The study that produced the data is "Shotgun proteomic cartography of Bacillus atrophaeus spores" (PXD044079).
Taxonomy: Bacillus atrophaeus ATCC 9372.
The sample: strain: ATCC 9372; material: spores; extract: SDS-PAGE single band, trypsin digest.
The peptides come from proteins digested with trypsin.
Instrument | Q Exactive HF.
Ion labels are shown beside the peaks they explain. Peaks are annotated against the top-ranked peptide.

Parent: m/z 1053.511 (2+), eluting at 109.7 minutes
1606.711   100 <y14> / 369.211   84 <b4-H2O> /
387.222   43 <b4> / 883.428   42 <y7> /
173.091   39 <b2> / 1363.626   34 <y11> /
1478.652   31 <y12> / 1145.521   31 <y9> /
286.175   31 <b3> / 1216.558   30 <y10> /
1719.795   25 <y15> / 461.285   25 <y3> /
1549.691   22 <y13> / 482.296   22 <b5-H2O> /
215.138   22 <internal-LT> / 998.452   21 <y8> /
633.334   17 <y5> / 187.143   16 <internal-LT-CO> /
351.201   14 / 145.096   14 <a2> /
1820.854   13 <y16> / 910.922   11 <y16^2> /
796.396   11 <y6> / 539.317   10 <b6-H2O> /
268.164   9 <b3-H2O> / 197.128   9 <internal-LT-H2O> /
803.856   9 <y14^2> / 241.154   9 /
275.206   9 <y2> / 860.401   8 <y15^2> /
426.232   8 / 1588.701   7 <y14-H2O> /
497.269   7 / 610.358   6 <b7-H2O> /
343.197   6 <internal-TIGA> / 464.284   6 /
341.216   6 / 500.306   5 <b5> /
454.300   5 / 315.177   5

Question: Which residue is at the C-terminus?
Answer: The residue is lysine (K).

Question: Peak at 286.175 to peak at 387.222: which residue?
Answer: Observed 101.047, residue mass 101.048, matched to threonine (T).

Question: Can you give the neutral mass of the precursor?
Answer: 2105.007 Da, from (m/z − 1.00728) × 2.

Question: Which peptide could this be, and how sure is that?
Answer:
1. TALTIGADFAFDSYGDWKK, 99%